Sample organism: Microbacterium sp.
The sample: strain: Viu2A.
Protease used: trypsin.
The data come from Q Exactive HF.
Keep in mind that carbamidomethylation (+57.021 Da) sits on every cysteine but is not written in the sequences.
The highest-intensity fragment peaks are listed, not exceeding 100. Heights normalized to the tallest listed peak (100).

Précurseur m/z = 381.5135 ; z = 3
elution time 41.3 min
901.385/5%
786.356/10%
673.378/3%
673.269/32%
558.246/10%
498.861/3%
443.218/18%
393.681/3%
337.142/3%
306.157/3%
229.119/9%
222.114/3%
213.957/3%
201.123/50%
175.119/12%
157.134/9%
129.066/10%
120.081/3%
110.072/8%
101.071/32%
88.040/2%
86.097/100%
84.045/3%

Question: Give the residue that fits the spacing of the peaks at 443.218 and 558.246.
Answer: Subtraction gives 115.028, which matches the residue mass of aspartate (D) (115.027).

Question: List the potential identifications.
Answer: GAIDIDDHMR
Assignment confidence: 0.99

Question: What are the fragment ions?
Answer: immonium L/I at 86.097, immonium D at 88.040, a2 at 101.071, immonium H at 110.072, b2 at 129.066, y1 at 175.119, ID-CO internal at 201.123, y3 2+ at 222.114, ID internal at 229.119, y2 at 306.157, y5 2+ at 337.142, y6 2+ at 393.681, y3 at 443.218, y4 at 558.246, y5 at 673.269, y6 at 786.356, y7 at 901.385

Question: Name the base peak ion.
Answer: What appears at m/z 86.097 is immonium L/I, namely the immonium ion of leucine or isoleucine.

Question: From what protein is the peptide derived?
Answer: Dihydrolipoyl dehydrogenase (RSA3_05785, A0A147F9Q8, Microbacterium testaceum), residues 290 to 299 (shared; other genes: 3).

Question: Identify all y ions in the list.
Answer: y1, y2, y3, y4, y5, y6 and y7.